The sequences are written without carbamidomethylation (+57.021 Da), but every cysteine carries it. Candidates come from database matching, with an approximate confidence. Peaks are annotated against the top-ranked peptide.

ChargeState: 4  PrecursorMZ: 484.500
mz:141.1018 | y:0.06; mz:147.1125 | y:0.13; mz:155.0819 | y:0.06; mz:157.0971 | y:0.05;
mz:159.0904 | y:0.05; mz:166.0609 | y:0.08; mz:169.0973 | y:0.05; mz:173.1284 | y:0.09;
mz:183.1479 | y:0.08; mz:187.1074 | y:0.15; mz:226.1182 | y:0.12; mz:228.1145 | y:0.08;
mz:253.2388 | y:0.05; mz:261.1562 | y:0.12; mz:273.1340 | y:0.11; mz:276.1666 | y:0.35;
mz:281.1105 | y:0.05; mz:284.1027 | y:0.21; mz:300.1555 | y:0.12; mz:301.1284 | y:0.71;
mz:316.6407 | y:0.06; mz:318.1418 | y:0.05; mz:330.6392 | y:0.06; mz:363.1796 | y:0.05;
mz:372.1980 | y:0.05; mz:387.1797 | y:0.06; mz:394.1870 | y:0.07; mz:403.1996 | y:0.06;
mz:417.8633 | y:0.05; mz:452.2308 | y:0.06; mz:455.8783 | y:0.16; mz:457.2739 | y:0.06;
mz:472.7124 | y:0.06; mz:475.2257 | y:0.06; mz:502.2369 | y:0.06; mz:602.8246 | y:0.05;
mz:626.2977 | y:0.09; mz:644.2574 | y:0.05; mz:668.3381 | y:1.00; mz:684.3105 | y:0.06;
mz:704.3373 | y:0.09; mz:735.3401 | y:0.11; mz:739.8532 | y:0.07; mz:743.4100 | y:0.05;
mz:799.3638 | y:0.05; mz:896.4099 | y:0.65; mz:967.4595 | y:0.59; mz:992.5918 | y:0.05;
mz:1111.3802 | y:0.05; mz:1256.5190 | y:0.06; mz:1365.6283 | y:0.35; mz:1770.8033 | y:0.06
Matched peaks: y1 +K 147.1125, y2 +N 261.1562, y4 +PV 457.2739, b2 +[Delta:H(2)C(2)]-AG 155.0819, b3 +A 226.1182, b4 +H 363.1796, b6++ +HC 330.6392, b7++ +L 387.1797, b9++ +GN 472.7124, b11+++ +VH 394.1870, b12++ +A 626.2977, b12+++ 417.8633, b13 +N 1365.6283, b13+++ 455.8783, b14++ +L 739.8532
Rank 1: [Delta:H(2)C(2)]-AGAHHCLGNVHANLPVNK
Confidence: fairly confident
Calculated monoisotopic mass: 1933.9693 Da
Intensity explained: 21%
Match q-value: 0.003
From protein: 26S proteasome non-ATPase regulatory subunit 7 (rpn-8, O61792)
Residues: 23-40
Taxon: Caenorhabditis elegans
Measured neutral mass: 1933.971 Da
Order not fixed by the main ion series: A1-G2, H5-C6, G8-N9, V10-H11, P15-V16

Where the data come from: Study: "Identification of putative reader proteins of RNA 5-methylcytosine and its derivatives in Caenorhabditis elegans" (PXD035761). Derived from Caenorhabditis elegans. The sample: material: whole worm lysate, RNA bait pulldown; time: gravid adult; medium: NGM plates with E. coli HB101. Proteolytic enzyme: trypsin. Run on Q Exactive. Fragment m/z values are singly charged equivalents where a charge could be assigned, and as recorded otherwise.